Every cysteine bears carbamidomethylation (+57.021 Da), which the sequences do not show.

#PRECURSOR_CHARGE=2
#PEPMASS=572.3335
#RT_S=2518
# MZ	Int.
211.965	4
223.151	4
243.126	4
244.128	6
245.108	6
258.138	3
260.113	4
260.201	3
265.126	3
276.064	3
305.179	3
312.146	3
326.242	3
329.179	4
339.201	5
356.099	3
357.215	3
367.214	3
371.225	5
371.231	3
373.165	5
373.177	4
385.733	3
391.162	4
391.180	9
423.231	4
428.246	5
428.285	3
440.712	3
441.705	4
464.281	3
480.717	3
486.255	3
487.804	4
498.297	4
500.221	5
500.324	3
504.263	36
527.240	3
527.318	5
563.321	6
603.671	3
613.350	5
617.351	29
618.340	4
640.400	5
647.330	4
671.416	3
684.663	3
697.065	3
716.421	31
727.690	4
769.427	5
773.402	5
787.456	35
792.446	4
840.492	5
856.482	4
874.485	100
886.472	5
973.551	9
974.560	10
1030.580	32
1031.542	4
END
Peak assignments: 391.180 y3 +EDK; 504.263 y4 +I; 617.351 y5 +I; 716.421 y6 +V; 787.456 y7 +A; 874.485 y8 +S; 973.551 y9 +V; 1030.580 y10 +G; 357.215 b4; 428.246 b5 +A; 527.318 b6 +V; 640.400 b7 +I; 244.128 y2-18; 373.177 y3-18; 486.255 y4-18; 856.482 y8-18; 339.201 b4-18; 563.321 precursor-18^2; 326.242 internal VII; 371.231 internal SAVI; 974.560 y9 iso1
Proposed peptide: LGVSAVIIEDK
Estimated confidence: almost certain, 99%
Other contenders: none found
PTMs: none; Precursor mass error: -2.0 ppm; Share of listed intensity explained: 68%; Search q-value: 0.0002; From protein: phosphoenolpyruvate mutase (NEF87_004219, A0ABY6HWM8); Protein positions: 251-261; Protein's organism: Candidatus Lokiarchaeum; Measured neutral mass: 1142.652 Da; Order not fixed by the main ion series: E9-K11

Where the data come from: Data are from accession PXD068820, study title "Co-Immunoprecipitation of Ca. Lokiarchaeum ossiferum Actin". The sample comes from Candidatus Lokiarchaeum ossiferum. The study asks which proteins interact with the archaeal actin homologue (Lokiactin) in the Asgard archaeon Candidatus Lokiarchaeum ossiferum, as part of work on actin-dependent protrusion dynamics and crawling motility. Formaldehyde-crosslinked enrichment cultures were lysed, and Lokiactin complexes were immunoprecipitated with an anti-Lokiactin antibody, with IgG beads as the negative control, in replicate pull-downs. enzyme=trypsin. Instrument = timsTOF HT.